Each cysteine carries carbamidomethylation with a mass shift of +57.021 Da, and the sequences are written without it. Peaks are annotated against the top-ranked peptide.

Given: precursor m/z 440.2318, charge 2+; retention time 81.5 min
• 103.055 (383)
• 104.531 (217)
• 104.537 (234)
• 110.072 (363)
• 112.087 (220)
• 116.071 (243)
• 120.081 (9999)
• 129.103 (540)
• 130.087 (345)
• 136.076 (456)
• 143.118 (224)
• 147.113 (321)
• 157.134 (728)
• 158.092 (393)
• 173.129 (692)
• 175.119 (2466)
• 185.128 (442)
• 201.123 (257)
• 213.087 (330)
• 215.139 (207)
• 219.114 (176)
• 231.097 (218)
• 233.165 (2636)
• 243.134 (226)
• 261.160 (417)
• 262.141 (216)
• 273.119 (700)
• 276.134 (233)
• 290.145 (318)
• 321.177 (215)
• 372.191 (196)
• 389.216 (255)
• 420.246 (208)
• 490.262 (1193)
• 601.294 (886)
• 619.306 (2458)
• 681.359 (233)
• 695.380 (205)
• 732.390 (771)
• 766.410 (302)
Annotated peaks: 175.119 y1 | 290.145 y2 | 389.216 y3 | 490.262 y4 | 619.306 y5 | 732.390 y6 | 261.160 b2 | 158.092 y1-NH3 | 273.119 y2-NH3 | 601.294 y5-H2O | 372.191 b3-H2O | 233.165 a2 | 173.129 int. TV-CO | 201.123 int. TV | 213.087 int. ET-H2O | 215.139 int. LE-CO | 231.097 int. ET | 243.134 int. LE | 112.087 imm. R-NH3 | 120.081 imm. F
Possible identities: {"FLETVDR": 0.99}
Molecular formula: C39H62N10O13
Explained intensity: 80%
Cleavages seen: 6 of 6
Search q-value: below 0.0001
Protein: Diaminobutyrate--2-oxoglutarate transaminase (ectB, Q7WHI8)
Residues: 86-92
Residues whose order the peaks leave open: none

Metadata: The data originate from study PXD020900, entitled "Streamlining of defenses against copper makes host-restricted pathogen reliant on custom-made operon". The sample was obtained from Bordetella bronchiseptica. Experimental condition: material: cells; medium: Stainer-Scholte medium. Digested with trypsin. Instrument for these spectra: Q Exactive.